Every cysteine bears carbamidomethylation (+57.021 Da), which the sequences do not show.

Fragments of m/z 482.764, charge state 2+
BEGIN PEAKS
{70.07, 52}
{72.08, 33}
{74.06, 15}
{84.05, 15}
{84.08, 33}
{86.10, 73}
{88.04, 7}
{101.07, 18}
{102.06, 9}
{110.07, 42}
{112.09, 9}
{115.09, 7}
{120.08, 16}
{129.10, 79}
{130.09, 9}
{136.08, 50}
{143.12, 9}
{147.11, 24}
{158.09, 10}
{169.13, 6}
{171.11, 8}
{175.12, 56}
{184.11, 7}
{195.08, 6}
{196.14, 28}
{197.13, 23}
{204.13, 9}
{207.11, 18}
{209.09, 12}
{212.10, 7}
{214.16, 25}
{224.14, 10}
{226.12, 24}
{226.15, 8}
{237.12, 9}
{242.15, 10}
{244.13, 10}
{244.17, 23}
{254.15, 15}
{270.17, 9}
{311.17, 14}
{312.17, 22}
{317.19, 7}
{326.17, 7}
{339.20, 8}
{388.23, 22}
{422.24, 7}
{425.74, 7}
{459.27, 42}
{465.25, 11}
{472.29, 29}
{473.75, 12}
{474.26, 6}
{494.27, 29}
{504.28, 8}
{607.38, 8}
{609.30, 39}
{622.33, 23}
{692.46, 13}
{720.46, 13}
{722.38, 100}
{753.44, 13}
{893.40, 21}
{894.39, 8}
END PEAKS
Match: QLTYAAAAR, confident
Modified residues: none
Calculated monoisotopic mass: 963.5138 Da
Matched intensity: 30%
Backbone bonds with an ion: 6 of 8
Protein's organism: Streptomyces rimosus
Neutral mass: 963.513 Da
Residues whose order the peaks leave open: Q1-L2
Fragment annotation: 175.12 = y1 +R; 317.19 = y3 +AA; 388.23 = y4 +A; 459.27 = y5 +A; 622.33 = y6 +Y; 242.15 = b2 +QL; 158.09 = y1-NH3; 224.14 = b2-H2O; 326.17 = b3-NH3; 101.07 = a1; 214.16 = a2; 74.06 = imm. T; 84.05 = imm. Q-NH3; 86.10 = imm. L/I; 112.09 = imm. R-NH3; 136.08 = imm. Y

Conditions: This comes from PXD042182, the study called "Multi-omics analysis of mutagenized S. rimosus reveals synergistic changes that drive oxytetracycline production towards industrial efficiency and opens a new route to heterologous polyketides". The sample comes from Streptomyces rimosus subsp. rimosus. Sample details: material: cells. Digested with trypsin. Acquisition instrument: Q Exactive HF. Where isotope peaks gave a fragment's charge, it was converted to its singly charged m/z.